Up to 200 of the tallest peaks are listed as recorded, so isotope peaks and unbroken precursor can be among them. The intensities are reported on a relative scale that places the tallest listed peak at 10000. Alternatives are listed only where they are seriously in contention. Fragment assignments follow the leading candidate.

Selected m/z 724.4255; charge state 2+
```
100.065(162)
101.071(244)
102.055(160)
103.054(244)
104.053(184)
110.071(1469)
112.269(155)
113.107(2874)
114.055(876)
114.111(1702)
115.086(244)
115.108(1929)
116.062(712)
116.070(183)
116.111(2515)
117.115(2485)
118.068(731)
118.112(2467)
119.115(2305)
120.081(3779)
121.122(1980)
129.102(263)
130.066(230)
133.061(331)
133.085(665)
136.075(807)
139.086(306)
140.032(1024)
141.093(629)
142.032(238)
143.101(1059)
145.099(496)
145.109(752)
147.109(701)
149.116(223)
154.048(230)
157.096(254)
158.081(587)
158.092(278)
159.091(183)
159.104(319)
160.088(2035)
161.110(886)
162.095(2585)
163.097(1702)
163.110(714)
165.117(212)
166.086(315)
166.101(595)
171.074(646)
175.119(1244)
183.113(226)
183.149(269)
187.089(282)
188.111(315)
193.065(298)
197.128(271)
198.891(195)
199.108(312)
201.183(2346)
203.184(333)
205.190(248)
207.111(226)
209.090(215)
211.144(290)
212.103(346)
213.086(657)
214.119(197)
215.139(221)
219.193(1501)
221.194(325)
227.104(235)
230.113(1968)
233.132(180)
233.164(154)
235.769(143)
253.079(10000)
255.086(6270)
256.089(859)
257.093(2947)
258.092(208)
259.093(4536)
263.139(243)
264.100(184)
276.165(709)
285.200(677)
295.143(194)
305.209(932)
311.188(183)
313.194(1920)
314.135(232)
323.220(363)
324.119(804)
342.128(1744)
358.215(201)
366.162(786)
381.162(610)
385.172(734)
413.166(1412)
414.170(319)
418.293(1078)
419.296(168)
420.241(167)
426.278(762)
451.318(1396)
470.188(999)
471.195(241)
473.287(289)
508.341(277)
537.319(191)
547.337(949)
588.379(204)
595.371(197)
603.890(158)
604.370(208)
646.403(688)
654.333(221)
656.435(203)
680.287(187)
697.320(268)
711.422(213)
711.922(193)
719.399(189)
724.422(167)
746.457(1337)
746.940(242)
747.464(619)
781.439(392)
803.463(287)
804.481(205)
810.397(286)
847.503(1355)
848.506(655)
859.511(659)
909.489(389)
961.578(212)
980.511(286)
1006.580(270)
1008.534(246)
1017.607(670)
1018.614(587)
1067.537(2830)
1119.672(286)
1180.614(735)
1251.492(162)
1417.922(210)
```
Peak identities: imm. E 102.055, reporter 113.107, reporter 114.111, reporter 115.108, reporter 116.111, reporter 117.115, reporter 118.112, reporter 119.115, reporter 121.122, y1 133.061, y2-18 212.103, y2-17 213.086, y2 230.113, intact tag 305.209, b1 418.293, b1 13C 419.296, b2 547.337, b3 646.403, parent^2 724.422, b5 859.511, b6 1006.580, b7 1119.672
ID: (+304.21)-IEVVNFLVPN - highly likely
Formula: C61[13C]7H110N15[15N]O18 | Theoretical neutral mass: 1446.8389 Da | Precursor mass error: -1.7 ppm | Protein match: Erlin-2 (ERLIN2, O94905) | Location: 89-98 | Taxon: Homo sapiens | Neutral mass: 1446.836 Da | Cleavage: one end was not made by the enzyme | Order taken from the database: V4-N5

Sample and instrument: organism=Homo sapiens. Experimental condition: material: uterosacral ligament connective tissue. Proteolysis was carried out with trypsin. Run on Q Exactive.